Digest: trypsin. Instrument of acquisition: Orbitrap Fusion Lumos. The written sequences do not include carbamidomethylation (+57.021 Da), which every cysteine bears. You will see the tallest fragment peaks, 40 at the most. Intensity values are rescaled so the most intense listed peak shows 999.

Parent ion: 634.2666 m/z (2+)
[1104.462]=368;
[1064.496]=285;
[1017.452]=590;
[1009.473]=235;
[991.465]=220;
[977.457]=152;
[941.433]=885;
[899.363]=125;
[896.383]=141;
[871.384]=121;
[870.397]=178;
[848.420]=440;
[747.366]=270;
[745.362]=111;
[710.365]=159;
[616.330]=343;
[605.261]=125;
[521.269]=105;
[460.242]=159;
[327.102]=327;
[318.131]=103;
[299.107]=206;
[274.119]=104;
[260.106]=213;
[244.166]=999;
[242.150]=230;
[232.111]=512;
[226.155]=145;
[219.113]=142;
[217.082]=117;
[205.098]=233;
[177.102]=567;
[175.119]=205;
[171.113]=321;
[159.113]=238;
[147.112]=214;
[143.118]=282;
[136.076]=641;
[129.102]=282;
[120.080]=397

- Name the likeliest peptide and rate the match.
  YM[Dioxidation]ACCVLYR
Estimated confidence: 0.90

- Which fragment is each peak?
  y_1 +R	175.119
y_5	710.365
y_6 +C	870.397
y_7 +A	941.433
y_8 +M[Dioxidation]	1104.462
b_2 +YM[Dioxidation]	327.102
a_2	299.107
imm(Y)	136.076

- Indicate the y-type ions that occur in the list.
  y1, y5, y6, y7 and y8.